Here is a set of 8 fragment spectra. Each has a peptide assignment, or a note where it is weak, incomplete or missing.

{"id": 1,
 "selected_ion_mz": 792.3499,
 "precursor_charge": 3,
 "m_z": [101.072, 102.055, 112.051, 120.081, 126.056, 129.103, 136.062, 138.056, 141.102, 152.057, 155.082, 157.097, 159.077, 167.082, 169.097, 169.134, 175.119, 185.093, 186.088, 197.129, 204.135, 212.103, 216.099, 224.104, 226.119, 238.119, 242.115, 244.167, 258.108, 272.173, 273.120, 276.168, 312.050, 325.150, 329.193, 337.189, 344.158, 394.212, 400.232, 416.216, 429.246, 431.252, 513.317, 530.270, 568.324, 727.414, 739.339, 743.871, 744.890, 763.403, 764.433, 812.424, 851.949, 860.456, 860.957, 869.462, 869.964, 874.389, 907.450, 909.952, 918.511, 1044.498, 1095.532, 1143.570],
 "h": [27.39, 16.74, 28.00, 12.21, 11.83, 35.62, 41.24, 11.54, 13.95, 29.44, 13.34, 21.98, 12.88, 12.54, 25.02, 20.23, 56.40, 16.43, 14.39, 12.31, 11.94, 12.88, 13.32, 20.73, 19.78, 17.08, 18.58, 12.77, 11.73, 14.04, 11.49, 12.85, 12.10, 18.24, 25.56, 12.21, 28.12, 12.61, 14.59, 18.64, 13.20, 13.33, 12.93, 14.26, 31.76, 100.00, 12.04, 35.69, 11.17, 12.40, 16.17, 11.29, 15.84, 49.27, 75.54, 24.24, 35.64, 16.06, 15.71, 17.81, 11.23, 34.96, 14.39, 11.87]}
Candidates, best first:
1. QNTLDGQVDGT[+79.9663]ASTSTNSIETR, 0.35
2. QNT[+79.9663]LDGQVDGTASTSTNSIETR, 0.20
The site of the modification is ambiguous.
Fragment ions under the best match:
101.072 → a1
102.055 → Imm-E
175.119 → y1
276.168 → y2
344.158 → b3
739.339 → b7-H2O
907.450 → y8
1095.532 → y10

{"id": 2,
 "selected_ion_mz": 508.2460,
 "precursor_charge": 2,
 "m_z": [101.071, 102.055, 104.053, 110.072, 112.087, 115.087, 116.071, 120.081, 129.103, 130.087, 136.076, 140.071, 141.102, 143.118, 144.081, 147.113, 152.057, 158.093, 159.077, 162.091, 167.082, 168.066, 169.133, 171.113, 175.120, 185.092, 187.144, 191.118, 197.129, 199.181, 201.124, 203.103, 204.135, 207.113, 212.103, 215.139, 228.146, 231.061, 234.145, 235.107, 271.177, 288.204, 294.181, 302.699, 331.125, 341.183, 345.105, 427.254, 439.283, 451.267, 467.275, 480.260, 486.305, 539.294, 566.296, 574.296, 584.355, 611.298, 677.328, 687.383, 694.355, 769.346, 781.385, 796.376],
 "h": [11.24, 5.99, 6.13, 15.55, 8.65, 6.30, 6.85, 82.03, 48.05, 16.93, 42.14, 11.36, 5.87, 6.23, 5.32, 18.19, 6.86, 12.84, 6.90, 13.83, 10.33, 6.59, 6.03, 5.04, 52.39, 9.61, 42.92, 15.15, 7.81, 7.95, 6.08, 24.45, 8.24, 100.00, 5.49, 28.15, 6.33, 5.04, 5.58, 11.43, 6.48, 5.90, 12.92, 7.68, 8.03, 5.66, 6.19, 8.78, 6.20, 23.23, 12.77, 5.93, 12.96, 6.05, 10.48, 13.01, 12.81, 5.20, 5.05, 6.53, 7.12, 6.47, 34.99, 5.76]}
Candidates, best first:
1. SFSQDYLR, 0.99
Cleavages seen: 6 of 7 | Protein match: HMG box domain-containing protein (NCU03126, Q7SFW9) | Residues: 51-58
Fragment ions:
101.071 → Imm-Q
112.087 → Imm-R-NH3
120.081 → Imm-F
136.076 → Imm-Y
158.093 → y1-NH3
175.120 → y1
207.113 → a2
235.107 → b2
271.177 → y2-NH3
288.204 → y2
331.125 → internal SQD
451.267 → y3
566.296 → y4
677.328 → y5-NH3
694.355 → y5
781.385 → y6

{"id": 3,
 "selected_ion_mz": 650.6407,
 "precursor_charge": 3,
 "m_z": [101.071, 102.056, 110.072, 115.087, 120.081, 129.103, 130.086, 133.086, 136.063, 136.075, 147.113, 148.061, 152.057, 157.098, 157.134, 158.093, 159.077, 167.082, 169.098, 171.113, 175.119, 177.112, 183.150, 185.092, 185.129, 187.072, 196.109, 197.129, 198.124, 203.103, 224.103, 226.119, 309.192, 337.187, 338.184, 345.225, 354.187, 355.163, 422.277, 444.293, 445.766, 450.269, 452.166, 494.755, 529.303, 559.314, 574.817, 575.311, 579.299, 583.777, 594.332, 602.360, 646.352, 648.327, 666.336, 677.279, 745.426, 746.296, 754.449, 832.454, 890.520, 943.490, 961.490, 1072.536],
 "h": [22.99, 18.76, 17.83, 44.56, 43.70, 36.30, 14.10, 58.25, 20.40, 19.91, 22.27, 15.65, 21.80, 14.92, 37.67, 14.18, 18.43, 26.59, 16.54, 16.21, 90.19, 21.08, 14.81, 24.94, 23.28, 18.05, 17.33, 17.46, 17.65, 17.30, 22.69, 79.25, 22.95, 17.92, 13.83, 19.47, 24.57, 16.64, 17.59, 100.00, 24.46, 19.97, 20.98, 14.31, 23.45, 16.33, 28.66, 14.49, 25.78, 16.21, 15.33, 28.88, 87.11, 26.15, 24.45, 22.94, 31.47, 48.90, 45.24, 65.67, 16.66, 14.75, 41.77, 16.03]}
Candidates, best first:
1. GARS[+79.9663]PQSPQESVSDVGLR, 0.99
Cleavages seen: 9 of 17 | Protein match: BAG domain-containing protein (NCU01220, Q1K829) | Residues: 195-212
Fragment ions:
101.071 → a2
102.056 → Imm-E
158.093 → y1-NH3
175.119 → y1
345.225 → y3
354.187 → b4-H3PO4
355.163 → internal PQE
444.293 → y4
452.166 → b4
579.299 → b6-H3PO4
646.352 → y6
666.336 → b7-H3PO4
677.279 → b6
745.426 → y7
746.296 → b7-H2O
832.454 → y8
943.490 → y9-H2O
961.490 → y9
1072.536 → y10-NH3

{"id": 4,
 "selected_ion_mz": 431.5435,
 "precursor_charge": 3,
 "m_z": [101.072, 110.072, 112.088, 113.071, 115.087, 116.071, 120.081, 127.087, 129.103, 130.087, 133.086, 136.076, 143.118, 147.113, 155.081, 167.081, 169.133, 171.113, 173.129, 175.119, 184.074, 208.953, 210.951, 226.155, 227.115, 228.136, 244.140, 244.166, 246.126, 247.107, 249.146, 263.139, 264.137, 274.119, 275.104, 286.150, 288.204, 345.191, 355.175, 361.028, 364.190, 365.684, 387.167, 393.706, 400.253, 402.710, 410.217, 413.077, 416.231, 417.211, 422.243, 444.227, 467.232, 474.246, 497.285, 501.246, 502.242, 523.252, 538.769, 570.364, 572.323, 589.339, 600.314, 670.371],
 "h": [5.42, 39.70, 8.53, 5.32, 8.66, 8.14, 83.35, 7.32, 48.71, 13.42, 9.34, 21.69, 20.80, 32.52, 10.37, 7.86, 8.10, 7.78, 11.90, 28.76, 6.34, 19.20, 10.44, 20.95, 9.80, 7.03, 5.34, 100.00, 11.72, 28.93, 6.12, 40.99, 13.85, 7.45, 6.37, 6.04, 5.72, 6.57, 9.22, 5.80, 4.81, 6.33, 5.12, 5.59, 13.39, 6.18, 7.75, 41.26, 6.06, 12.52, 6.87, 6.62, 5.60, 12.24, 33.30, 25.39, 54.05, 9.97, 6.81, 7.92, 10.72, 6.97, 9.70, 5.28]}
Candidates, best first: no peptide assigned

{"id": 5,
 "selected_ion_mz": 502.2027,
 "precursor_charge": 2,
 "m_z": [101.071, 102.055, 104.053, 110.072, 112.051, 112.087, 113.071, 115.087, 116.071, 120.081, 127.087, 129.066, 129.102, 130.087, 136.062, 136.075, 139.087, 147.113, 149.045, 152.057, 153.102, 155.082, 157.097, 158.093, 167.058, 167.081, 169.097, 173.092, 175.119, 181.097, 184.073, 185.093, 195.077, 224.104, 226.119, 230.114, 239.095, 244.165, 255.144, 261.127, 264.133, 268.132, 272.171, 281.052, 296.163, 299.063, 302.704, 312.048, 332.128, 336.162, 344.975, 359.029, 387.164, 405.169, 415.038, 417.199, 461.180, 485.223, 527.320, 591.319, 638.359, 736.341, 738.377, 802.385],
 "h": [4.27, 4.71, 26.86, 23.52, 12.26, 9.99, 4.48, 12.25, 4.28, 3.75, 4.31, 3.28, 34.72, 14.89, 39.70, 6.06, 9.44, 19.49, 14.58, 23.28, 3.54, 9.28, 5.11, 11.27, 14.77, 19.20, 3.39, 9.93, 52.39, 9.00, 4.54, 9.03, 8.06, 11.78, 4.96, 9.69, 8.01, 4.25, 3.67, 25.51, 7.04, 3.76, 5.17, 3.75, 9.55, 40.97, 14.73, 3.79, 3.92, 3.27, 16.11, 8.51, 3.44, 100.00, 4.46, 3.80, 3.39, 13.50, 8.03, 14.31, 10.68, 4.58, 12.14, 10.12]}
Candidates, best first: not identified

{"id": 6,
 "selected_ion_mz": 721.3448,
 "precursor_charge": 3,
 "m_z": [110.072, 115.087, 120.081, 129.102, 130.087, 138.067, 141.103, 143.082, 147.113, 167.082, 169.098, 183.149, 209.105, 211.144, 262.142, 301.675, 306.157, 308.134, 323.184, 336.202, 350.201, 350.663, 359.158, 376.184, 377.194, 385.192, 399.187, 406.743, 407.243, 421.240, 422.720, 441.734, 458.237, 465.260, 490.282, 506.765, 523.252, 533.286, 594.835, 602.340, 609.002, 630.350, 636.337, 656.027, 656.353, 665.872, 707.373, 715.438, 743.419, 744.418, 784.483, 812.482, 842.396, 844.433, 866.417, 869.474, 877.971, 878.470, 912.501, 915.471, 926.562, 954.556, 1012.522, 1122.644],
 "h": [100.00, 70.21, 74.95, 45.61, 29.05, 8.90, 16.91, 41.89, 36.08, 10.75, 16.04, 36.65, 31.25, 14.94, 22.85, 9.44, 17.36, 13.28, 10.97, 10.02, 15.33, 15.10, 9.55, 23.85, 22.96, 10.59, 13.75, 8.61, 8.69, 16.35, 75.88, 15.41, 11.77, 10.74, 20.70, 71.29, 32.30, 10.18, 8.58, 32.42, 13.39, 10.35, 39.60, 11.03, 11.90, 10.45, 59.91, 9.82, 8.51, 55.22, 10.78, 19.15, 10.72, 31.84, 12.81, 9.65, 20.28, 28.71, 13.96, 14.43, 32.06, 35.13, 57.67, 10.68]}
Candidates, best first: no confident match

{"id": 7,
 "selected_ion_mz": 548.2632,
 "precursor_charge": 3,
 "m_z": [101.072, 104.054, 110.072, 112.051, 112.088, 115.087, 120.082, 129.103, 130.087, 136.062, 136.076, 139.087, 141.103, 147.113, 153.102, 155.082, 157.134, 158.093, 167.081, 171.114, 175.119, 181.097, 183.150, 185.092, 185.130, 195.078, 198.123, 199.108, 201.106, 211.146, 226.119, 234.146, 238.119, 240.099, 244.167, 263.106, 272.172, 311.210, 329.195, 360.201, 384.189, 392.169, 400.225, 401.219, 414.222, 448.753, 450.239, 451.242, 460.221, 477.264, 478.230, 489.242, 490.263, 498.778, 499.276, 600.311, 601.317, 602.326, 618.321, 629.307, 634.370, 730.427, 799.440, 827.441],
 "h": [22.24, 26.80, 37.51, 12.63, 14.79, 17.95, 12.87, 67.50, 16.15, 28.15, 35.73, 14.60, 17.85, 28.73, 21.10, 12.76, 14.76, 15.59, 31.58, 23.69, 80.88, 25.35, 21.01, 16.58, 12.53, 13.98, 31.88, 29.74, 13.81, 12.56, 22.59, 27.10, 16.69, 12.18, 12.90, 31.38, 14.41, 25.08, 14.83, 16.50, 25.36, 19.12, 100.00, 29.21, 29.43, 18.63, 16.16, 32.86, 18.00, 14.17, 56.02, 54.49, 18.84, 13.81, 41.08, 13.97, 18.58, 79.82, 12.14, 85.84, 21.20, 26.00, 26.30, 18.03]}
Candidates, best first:
1. KDLDLDYTFGC[+57.0215]APK, 0.30
Fragment ions:
120.082 → Imm-F
129.103 → y1-H2O
130.087 → y1-NH3
136.076 → Imm-Y
147.113 → y1
226.119 → b2-H2O
238.119 → y4^2
244.167 → y2

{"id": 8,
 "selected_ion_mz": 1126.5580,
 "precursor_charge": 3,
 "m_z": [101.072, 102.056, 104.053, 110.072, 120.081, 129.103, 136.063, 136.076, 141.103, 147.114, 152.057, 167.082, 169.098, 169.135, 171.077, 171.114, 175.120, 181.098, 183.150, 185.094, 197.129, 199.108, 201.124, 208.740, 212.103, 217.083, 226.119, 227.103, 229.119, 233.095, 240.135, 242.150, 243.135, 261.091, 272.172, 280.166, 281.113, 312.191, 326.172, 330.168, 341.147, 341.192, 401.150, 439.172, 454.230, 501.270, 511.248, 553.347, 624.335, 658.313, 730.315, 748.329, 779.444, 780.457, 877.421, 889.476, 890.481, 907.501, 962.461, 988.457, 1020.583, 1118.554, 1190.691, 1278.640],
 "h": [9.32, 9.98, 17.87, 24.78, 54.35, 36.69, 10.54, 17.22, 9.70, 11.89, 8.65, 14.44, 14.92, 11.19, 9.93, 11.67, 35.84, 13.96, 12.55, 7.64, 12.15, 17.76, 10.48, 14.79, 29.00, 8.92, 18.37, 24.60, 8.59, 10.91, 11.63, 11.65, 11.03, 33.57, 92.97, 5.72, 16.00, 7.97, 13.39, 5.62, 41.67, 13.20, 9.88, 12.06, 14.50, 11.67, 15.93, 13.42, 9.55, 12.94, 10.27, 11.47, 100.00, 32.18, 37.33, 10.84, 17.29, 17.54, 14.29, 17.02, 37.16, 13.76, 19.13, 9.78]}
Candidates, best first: no confident match

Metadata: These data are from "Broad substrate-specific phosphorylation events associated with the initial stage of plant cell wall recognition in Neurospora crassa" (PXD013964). Material from Neurospora crassa was analysed. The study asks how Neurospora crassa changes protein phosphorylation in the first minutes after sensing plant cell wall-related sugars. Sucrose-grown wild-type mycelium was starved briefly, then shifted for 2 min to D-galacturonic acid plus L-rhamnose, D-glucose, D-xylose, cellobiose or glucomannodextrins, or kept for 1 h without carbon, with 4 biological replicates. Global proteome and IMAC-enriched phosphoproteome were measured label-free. Protease: trypsin. Mass spectrometer used: Q Exactive.